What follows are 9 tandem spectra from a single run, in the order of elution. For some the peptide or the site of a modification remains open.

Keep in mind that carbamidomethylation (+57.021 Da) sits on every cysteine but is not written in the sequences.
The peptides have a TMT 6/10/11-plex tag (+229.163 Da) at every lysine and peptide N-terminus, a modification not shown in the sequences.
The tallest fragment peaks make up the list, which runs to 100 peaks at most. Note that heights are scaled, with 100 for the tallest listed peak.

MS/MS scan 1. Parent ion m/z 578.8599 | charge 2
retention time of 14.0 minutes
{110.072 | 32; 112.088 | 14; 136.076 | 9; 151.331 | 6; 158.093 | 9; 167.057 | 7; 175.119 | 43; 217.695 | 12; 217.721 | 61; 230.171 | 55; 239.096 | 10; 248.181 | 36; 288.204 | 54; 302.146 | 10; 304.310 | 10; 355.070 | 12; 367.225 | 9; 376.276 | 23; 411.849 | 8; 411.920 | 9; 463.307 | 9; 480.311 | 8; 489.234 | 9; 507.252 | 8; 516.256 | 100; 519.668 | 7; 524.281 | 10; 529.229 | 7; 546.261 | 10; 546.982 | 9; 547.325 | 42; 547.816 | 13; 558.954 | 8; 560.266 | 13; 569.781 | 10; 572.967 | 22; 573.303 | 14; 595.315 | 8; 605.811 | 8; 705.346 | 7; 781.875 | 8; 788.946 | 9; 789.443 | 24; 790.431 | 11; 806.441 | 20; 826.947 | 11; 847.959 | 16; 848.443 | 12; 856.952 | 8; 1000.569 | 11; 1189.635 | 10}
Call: no peptide assigned

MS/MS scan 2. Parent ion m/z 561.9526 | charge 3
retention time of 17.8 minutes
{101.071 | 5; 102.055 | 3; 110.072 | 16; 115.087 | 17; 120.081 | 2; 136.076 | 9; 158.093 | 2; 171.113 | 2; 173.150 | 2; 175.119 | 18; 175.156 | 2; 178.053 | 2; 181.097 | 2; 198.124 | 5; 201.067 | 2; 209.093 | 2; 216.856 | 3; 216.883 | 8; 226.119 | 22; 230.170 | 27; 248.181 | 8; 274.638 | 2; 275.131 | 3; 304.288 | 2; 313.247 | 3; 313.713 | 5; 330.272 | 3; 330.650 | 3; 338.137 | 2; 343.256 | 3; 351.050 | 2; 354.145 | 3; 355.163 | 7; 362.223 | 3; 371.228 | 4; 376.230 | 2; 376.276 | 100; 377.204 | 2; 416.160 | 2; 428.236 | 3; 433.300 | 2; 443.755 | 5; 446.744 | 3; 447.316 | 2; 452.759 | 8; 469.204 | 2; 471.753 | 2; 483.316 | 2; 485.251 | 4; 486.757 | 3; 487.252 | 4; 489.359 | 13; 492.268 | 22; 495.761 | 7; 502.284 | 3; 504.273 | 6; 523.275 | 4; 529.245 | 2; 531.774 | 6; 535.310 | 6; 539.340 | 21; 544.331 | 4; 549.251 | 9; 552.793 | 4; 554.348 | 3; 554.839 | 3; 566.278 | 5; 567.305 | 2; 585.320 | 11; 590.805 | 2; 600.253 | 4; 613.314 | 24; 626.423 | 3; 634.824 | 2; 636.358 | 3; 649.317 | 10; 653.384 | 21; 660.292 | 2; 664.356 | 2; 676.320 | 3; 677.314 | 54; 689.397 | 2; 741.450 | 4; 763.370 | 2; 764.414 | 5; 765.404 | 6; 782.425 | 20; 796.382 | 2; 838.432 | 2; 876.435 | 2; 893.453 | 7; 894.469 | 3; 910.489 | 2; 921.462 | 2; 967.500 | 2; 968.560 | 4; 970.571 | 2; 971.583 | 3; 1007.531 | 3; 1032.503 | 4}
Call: no confident match

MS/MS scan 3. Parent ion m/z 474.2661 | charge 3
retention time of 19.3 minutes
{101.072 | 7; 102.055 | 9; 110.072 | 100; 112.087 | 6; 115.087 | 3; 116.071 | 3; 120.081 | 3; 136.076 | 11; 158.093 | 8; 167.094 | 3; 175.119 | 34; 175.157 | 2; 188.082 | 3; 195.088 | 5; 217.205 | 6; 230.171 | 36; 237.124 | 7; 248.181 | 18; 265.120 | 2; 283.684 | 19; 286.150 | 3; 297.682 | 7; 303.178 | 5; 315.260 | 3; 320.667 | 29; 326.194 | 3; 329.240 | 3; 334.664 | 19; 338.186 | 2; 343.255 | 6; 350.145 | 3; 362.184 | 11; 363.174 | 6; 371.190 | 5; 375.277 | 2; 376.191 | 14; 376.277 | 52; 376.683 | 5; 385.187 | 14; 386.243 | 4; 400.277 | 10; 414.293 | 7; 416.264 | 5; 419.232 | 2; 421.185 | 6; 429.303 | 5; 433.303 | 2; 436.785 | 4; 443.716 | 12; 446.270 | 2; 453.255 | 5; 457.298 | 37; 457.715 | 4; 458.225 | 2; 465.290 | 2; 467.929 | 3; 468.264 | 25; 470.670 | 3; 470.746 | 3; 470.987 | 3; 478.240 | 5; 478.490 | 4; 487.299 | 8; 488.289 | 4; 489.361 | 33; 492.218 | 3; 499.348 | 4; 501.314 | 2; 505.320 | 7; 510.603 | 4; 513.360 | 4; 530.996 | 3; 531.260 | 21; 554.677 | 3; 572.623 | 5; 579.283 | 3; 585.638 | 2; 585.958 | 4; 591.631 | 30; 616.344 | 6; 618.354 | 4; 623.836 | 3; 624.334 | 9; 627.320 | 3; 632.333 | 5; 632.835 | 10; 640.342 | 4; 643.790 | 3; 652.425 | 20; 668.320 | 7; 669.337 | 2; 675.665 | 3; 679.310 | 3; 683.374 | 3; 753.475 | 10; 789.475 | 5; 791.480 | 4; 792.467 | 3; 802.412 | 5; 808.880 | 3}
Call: EDGHTYIK (prob. 0.55)
Peaks accounted for: 110.07 immonium H, 376.28 y1, 230.17 tag ion, 489.36 y2, 468.26 precursor-H2O^3, 531.26 b3, 652.43 y3, 334.66 b4^2, 385.19 b5^2, 136.08 immonium Y, 753.48 y4, 102.06 immonium E, 668.32 b4, 457.72 b6-H2O^2

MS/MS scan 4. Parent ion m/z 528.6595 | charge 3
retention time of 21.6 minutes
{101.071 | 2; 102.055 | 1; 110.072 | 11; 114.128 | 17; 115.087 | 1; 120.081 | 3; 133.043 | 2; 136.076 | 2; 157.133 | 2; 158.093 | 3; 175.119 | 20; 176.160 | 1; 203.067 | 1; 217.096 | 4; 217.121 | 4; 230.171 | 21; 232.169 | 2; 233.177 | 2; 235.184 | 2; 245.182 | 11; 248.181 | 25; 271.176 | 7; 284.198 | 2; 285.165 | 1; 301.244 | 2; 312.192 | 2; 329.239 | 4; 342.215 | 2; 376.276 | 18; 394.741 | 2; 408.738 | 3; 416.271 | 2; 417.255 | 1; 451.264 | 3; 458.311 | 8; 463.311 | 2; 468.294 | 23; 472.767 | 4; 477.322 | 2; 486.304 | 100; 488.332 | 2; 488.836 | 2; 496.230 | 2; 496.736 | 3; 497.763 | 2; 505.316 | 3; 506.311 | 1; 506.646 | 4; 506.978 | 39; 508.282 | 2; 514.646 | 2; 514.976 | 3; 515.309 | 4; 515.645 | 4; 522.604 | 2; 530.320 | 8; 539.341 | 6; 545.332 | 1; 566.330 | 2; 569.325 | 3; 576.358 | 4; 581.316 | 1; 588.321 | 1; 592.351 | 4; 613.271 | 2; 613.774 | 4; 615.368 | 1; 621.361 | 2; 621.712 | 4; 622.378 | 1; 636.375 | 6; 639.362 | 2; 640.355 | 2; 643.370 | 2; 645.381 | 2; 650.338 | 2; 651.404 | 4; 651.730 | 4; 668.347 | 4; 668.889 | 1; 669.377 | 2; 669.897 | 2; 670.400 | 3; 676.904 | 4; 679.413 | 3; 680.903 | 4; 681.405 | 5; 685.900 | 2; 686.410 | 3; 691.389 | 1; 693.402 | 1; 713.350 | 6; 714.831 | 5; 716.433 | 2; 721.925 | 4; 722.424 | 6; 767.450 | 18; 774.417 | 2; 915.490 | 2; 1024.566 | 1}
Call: no confident match

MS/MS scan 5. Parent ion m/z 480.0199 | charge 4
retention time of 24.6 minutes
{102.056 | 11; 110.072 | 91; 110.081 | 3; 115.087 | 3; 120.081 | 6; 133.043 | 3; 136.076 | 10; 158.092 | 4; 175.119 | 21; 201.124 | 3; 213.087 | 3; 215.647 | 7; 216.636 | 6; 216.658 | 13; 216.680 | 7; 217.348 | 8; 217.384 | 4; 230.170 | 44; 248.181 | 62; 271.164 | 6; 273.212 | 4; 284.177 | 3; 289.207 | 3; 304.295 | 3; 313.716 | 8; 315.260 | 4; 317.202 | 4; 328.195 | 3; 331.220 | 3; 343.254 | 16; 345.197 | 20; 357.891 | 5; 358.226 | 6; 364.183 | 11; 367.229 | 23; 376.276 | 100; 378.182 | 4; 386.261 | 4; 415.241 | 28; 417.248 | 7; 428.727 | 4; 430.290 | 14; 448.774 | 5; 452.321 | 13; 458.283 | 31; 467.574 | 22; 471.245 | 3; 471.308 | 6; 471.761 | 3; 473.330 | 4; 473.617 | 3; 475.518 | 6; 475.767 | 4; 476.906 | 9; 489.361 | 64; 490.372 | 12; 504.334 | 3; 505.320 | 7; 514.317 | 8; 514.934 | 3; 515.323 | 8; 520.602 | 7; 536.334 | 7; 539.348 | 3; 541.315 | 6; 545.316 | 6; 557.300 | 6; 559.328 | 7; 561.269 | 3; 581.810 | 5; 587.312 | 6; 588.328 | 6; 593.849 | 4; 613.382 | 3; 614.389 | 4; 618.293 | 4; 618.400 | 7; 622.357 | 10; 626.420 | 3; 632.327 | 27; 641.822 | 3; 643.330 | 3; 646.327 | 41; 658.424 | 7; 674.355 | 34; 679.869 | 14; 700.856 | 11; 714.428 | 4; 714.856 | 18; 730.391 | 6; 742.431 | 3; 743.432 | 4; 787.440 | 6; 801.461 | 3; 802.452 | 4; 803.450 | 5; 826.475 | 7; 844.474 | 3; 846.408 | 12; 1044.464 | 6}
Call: unknown

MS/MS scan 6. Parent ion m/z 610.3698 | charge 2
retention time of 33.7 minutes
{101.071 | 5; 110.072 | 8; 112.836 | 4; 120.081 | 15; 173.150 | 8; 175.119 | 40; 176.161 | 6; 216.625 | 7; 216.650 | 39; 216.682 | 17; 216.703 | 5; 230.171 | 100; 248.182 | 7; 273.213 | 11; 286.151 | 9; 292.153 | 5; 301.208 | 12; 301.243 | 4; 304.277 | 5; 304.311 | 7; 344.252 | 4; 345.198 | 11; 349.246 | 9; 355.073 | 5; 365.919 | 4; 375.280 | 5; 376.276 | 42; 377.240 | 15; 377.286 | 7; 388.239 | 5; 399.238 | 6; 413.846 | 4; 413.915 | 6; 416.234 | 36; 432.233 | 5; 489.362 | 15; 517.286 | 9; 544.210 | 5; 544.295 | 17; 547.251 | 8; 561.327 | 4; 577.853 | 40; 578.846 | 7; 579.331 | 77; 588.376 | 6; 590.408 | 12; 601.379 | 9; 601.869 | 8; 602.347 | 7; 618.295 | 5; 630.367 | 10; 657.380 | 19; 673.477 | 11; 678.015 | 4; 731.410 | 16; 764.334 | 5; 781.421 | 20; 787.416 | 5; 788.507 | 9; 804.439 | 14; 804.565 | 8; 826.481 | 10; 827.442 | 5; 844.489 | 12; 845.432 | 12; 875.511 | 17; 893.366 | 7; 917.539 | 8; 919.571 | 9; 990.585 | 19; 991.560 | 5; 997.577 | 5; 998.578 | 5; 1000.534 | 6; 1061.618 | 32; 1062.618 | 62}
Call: SDDALLK (prob. 0.30) / DSDALLK (prob. 0.30)
Peaks accounted for, assuming the first: 230.17 tag ion, 376.28 y1, 489.36 y2, 673.48 y4, 788.51 y5, 547.25 b3, 432.23 b2, 618.30 b4

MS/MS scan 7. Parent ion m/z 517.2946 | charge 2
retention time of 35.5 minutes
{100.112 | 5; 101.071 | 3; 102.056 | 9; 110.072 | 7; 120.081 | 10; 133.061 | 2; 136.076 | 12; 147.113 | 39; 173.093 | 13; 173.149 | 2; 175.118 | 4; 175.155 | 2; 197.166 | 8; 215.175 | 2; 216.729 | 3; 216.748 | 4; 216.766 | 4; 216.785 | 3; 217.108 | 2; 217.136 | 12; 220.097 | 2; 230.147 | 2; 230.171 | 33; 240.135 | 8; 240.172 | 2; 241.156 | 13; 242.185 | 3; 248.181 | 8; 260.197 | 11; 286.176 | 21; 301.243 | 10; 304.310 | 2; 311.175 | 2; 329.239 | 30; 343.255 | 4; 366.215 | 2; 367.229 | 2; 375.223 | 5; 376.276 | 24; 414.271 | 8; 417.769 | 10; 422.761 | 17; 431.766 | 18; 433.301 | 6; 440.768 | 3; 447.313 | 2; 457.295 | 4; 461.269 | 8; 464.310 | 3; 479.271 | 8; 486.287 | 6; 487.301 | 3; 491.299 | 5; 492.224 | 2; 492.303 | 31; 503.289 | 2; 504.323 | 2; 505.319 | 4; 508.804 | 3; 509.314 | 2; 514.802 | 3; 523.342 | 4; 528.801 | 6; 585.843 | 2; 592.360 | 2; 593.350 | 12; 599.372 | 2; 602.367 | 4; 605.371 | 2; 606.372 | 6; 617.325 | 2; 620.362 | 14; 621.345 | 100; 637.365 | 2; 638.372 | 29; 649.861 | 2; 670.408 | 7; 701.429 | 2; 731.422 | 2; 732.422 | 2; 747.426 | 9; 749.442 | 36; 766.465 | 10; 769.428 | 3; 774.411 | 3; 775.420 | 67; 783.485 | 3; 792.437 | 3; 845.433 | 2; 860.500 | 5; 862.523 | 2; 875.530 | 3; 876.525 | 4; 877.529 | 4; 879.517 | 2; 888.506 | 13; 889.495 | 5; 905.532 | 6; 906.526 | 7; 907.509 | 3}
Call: no reliable match

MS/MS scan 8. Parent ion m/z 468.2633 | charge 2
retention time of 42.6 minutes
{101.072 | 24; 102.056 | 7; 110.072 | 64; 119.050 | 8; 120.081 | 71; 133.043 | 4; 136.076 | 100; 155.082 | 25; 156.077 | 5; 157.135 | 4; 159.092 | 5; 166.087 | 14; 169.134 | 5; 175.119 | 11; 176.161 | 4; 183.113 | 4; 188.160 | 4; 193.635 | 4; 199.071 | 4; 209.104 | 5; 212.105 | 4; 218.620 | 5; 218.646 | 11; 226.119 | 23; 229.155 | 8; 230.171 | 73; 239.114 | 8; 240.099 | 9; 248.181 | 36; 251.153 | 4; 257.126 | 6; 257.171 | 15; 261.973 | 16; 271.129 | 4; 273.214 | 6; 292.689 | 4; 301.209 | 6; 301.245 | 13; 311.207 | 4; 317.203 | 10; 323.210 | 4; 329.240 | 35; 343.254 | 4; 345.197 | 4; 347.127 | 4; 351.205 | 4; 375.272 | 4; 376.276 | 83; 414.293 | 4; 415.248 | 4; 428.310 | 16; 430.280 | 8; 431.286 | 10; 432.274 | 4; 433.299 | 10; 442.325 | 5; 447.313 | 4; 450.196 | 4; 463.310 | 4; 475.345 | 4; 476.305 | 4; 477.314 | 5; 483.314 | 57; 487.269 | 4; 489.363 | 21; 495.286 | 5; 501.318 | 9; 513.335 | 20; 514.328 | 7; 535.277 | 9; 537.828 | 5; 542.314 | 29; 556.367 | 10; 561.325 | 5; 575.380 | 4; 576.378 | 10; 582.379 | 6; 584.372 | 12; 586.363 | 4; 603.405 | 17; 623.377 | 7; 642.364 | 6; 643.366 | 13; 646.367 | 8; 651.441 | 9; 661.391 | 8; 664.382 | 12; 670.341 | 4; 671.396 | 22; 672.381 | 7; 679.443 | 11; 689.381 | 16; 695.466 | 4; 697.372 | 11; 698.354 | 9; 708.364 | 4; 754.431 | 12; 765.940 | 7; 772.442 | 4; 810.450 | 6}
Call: no confident match

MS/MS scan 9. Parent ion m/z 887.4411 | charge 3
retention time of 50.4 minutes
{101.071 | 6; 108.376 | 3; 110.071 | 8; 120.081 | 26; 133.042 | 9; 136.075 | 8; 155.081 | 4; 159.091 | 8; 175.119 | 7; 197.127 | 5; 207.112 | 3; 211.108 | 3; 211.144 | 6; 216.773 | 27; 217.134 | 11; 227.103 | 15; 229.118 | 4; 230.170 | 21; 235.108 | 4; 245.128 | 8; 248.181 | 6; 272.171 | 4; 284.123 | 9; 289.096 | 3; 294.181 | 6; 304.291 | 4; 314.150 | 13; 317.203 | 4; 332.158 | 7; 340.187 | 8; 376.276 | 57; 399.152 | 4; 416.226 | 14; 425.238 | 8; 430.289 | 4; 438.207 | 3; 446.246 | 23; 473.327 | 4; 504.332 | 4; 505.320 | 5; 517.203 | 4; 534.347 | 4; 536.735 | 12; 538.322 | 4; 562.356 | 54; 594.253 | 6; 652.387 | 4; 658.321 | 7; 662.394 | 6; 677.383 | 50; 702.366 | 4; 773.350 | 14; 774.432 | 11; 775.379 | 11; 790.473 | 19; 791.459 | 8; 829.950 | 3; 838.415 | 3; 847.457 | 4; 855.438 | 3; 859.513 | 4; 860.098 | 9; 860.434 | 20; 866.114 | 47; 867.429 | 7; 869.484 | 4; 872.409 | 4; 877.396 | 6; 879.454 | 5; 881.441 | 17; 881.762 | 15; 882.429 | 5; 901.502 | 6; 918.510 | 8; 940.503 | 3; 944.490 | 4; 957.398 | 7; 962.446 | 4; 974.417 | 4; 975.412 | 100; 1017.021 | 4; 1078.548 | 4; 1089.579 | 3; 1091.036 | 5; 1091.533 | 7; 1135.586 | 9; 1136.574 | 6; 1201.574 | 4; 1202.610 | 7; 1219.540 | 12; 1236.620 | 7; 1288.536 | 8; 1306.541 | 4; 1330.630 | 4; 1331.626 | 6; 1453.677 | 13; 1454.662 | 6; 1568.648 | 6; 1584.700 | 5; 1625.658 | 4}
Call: unidentified
Seems to contain ions of: SEPDDSDPFSFDGPEIMGCTGCQIDWK [z=4] - 376.28 y1, 446.25 b2, 562.36 y2, 658.32 b4, 677.38 y3, 773.35 b5, 975.41 b7, 1078.55 y6, 1219.54 b9, 1236.62 y8, 1453.68 y10

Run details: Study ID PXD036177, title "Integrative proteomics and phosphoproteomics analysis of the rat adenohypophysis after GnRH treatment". Sample: Rattus norvegicus. Conditions of this sample: material: adenohypophysis; multiplexed conditions: negative control and GnRH (gonadorelin) treated. The digestion used trypsin. Spectra were recorded on Q Exactive HF using HCD fragmentation.